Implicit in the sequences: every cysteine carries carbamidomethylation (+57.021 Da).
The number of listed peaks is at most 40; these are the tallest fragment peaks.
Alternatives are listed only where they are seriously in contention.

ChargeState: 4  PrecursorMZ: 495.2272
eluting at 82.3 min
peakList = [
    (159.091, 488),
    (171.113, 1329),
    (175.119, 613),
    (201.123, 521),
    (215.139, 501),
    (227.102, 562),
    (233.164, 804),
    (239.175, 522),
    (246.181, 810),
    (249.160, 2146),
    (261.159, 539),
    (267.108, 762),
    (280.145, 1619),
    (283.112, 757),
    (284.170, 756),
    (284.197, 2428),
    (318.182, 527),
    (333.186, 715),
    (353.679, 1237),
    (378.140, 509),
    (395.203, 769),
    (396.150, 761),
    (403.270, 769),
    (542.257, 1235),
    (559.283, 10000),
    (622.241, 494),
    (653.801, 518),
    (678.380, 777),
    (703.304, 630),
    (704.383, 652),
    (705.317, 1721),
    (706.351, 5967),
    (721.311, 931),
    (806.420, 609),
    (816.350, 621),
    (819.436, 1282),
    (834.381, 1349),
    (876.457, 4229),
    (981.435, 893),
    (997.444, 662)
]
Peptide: YLEEHPEVFEYEEHK (high)
Error: +0.2 ppm
Backbone bonds with an ion: 5 of 14
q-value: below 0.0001
Source protein: Pyruvate carboxylase n-terminal domain (pycB, O67483)
Taxon: Aquifex aeolicus
Residues the ladder does not order: Y1-H5, P6-V8, F9-E10, H14-K15
Annotation:
a2: 249.160
y2: 284.170
y3-H2O: 395.203
y4: 542.257
y10++: 653.801
y5: 705.317
y6-H2O: 816.350
y7: 981.435
b8: 997.444

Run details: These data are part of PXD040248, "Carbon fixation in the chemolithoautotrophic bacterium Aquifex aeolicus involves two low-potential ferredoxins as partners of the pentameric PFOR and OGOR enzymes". Sample species: Aquifex aeolicus. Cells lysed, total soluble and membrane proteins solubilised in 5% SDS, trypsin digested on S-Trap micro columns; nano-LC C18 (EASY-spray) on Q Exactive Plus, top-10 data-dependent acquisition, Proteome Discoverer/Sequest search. Sample details: strain: VF5; material: cells; medium: SME mineral medium with thiosulfate under H2/CO2; time: late exponential phase; extract: total protein extract (5% SDS), S-Trap digestion. enzyme=trypsin. Method used for fragmentation: HCD.